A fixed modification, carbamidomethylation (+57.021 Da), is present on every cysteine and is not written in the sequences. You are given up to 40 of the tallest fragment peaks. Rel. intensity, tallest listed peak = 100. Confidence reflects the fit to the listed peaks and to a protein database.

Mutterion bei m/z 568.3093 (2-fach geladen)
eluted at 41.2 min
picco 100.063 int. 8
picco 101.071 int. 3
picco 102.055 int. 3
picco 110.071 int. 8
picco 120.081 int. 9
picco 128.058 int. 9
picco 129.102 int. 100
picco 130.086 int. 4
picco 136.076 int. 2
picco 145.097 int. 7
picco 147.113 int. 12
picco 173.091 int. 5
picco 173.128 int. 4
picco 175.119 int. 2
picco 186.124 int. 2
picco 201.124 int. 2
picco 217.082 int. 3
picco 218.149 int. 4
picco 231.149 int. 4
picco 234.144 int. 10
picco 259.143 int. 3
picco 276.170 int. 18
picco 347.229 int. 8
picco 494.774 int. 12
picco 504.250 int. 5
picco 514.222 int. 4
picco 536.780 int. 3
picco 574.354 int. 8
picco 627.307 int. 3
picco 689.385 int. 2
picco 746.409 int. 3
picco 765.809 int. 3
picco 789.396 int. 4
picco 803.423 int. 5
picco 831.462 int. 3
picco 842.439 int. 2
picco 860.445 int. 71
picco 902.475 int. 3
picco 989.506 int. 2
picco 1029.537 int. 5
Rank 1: FKGGGDAGVLSK 99%
Chemical formula: C50H82N14O16
Calculated mass: 1134.6033 Da
Matched intensity: 78%
Backbone bonds with an ion: 9 of 11
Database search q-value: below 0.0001
Precursor neutral mass: 1134.604 Da
What each peak is:
ion	m/z
imm F	120.081
y1-H2O	129.102
y1-NH3	130.086
y1	147.113
LS-CO internal	173.128
KG internal	186.124
LS internal	201.124
y2	234.144
b2-NH3	259.143
b2	276.170
y3	347.229
y11++	494.774
y6	574.354
y7	689.385
y8	746.409
b9	789.396
y9	803.423
y10-H2O	842.439
y10	860.445
b10	902.475
b11	989.506

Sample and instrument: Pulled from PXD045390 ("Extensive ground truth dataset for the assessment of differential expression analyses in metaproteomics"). Proteolysis was carried out with trypsin. Measured on Orbitrap Exploris 480 (HCD).